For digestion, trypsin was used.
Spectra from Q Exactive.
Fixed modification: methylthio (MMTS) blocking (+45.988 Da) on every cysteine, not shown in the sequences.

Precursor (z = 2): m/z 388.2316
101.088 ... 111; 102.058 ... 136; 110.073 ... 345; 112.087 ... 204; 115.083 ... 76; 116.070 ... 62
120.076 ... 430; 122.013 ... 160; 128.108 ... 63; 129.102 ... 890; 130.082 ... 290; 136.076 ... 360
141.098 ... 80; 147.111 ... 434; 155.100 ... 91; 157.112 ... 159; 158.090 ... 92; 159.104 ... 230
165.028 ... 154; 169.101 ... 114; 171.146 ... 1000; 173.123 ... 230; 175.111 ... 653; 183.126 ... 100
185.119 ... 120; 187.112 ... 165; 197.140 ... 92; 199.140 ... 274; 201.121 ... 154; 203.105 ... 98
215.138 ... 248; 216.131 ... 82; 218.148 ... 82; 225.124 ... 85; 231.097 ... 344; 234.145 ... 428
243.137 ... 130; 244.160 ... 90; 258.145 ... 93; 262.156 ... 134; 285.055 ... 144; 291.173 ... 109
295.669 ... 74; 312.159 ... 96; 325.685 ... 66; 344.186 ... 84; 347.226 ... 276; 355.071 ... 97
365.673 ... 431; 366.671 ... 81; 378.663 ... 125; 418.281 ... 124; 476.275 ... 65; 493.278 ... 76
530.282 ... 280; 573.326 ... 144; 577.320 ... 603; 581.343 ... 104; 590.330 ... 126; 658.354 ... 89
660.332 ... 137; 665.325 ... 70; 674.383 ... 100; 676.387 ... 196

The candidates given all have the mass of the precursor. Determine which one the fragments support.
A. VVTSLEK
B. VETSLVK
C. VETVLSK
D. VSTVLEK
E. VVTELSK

Answer: E

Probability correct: 99%
Peak assignments:
147.111  y1
234.145  y2
347.226  y3
476.275  y4
577.320  y5
676.387  y6
199.140  b2
129.102  y1-H2O
216.131  y2-H2O
171.146  a2